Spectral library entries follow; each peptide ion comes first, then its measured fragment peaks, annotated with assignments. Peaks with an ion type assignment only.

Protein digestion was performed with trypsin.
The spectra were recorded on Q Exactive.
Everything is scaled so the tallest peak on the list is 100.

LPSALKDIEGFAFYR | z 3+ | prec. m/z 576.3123
120.081 (71) imm. F
136.076 (13) imm. Y
158.093 (7) y1-NH3
159.077 (10) int. SA
167.082 (17) int. PS-H2O
175.120 (34) y1
177.102 (9) int. GF-CO
183.150 (19) a2
185.092 (16) int. PS
187.072 (5) int. EG
191.118 (8) int. FA-CO
205.097 (11) int. GF
211.145 (10) b2
219.113 (7) int. FA
238.119 (23) int. PSA-H2O
242.186 (12) int. LK
244.129 (9) int. KD
256.130 (38) int. PSA
272.161 (3) int. SAL
276.134 (10) int. GFA
280.166 (3) b3-H2O
321.157 (18) y2-NH3
338.183 (17) y2
341.220 (13) a4
357.213 (10) int. LKD
369.216 (17) b4
428.253 (6) int. ALKD
468.228 (6) y3-NH3
485.252 (33) y3
556.290 (62) y4
612.334 (7) int. PSALKD
703.360 (20) y5
760.380 (100) y6
889.419 (72) y7
1002.506 (53) y8
1099.525 (3) y9-H2O
1117.533 (86) y9
1245.626 (54) y10
1516.782 (5) y13
How sure: confident, 99%

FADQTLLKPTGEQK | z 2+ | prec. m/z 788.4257
101.070 (7) imm. Q
120.081 (64) imm. F
129.102 (32) y1-H2O
130.086 (6) y1-NH3
147.113 (11) y1
171.113 (2) int. PT-CO
187.072 (4) int. AD
191.118 (22) a2
199.109 (3) int. PT
212.103 (3) int. QT-H2O
215.139 (5) int. TL
219.113 (23) b2
230.114 (3) int. QT
242.187 (4) int. LK
244.092 (13) int. DQ
257.162 (14) y2-H2O
258.144 (16) y2-NH3
275.171 (10) y2
315.130 (6) int. ADQ
327.131 (13) int. DQT-H2O
334.141 (14) b3
343.198 (3) int. QTL
345.140 (5) int. DQT
385.172 (13) int. PTGE
416.179 (3) int. ADQT
461.240 (10) y4
513.230 (4) int. PTGEQ
545.237 (7) b5-H2O
562.284 (7) y5
563.248 (2) b5
613.343 (2) y11-NH3++
641.327 (13) y6-H2O
642.313 (9) y6-NH3
658.319 (5) b6-H2O
659.338 (100) y6
769.419 (5) y7-H2O
770.411 (8) y7-NH3
900.521 (15) y8
1013.594 (10) y9
1114.653 (15) y10
How sure: confident, 99%

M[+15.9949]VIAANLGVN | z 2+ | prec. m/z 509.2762
116.035 (5) y1-NH3
133.061 (100) y1
171.114 (2) int. LG
183.114 (5) b2-CH4SO
185.129 (3) int. IA
186.087 (3) int. AN
215.103 (4) y2-NH3
219.117 (27) a2
228.135 (4) int. NL
232.130 (7) y2
247.112 (23) b2
257.124 (5) int. AAN
285.158 (3) int. NLG
296.199 (7) b3-CH4SO
332.201 (3) a3
360.197 (38) b3
367.233 (5) b4-CH4SO
370.210 (8) int. IAAN
431.233 (13) b4
438.273 (2) b5-CH4SO
474.273 (2) a5
502.270 (9) b5
552.313 (5) b6-CH4SO
599.286 (9) b6-NH3
616.315 (27) b6
769.398 (2) b8-NH3
How sure: confident, 99%

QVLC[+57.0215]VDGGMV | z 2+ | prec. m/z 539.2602
101.070 (14) a1
104.054 (100) imm. M
118.087 (58) y1
133.044 (17) imm. C(cam)
200.140 (24) a2
210.125 (8) b2-H2O
228.135 (19) b2
230.078 (16) int. DGG
249.127 (13) y2
324.193 (5) b3-NH3
341.220 (10) b3
375.134 (12) int. C[+57.0215]VD
484.230 (5) b4-NH3
501.248 (10) b4
811.375 (5) b8-H2O
How sure: confident, 98%

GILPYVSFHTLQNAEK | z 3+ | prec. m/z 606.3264
101.070 (5) imm. Q
102.056 (8) imm. E
110.072 (34) imm. H
120.081 (34) imm. F
129.102 (27) y1-H2O
130.087 (19) y1-NH3
136.076 (56) imm. Y
143.118 (100) a2
147.113 (23) y1
171.113 (46) b2
183.149 (9) int. LP-CO
211.144 (5) int. LP
233.129 (78) int. PY-CO
235.144 (10) int. YV-CO
239.115 (4) int. HT
258.144 (10) y2-H2O
261.124 (64) int. PY
263.140 (4) int. YV
276.156 (8) y2
284.197 (5) b3
285.134 (8) int. FH
314.149 (4) int. QNA
347.195 (6) y3
360.194 (8) int. PYV
447.223 (3) int. PYVS
461.238 (3) y4
473.213 (2) int. SFHT
572.270 (5) y5-NH3
587.794 (3) y10++
594.294 (4) int. PYVSF
702.378 (11) y6
767.389 (6) y13++
803.430 (25) y7
922.469 (3) y8-H2O
940.491 (32) y8
1087.546 (4) y9
1156.562 (6) y10-H2O
1174.584 (30) y10
1273.639 (23) y11
1436.703 (19) y12
How sure: confident, 99%